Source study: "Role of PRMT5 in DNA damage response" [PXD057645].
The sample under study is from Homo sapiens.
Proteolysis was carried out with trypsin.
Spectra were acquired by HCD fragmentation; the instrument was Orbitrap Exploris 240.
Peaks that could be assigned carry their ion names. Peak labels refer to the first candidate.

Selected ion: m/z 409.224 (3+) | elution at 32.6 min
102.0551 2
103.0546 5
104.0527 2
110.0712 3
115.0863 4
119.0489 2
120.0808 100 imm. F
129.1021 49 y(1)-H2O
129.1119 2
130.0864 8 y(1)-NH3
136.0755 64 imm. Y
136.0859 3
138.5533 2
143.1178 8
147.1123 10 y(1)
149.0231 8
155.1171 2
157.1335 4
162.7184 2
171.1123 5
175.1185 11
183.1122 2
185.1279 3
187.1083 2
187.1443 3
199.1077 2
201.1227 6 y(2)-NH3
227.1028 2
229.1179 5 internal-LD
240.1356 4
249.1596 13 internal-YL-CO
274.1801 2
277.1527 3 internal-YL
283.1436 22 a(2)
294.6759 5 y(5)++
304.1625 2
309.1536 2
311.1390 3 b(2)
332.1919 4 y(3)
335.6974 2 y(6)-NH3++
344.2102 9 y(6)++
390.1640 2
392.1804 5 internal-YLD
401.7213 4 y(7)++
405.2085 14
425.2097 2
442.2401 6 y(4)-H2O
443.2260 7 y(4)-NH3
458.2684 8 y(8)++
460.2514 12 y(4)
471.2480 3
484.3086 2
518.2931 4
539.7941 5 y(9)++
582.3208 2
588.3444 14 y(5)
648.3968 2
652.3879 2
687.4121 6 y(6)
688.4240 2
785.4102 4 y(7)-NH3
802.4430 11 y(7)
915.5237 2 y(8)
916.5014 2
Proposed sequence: FYLDVKQNAK (prob. 0.99)
Chemical formula: C57H88N14O16 | Monoisotopic mass: 1224.6503 Da | Share of listed intensity explained: 75% | Order not shown by the fragments: N8-A9